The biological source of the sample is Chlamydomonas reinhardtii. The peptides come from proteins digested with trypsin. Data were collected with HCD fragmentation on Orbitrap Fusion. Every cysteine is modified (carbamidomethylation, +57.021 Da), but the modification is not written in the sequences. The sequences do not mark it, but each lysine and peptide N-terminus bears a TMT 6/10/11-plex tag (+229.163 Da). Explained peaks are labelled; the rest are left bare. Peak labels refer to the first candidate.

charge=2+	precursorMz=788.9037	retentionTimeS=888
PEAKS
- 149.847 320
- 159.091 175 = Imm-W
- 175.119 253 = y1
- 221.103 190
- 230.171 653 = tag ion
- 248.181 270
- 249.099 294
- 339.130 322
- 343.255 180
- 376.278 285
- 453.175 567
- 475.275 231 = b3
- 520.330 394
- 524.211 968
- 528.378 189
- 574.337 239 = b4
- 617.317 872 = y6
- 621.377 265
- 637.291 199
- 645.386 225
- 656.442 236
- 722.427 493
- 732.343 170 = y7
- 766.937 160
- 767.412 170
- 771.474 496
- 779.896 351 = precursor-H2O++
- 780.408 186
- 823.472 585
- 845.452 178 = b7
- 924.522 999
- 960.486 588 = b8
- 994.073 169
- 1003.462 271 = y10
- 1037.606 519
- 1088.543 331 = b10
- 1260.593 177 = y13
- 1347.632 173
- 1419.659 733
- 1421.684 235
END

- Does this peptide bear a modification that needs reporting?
  No reportable modification.

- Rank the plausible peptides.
  SSAVAAEDAGWAGR
Match probability: 99%

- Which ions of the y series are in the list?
  y1, y6, y7, y10 and y13.

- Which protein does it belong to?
  ABC transporter domain-containing protein (CHLRE_16g693203v5, A0A2K3CSF0), residues 1546 to 1559.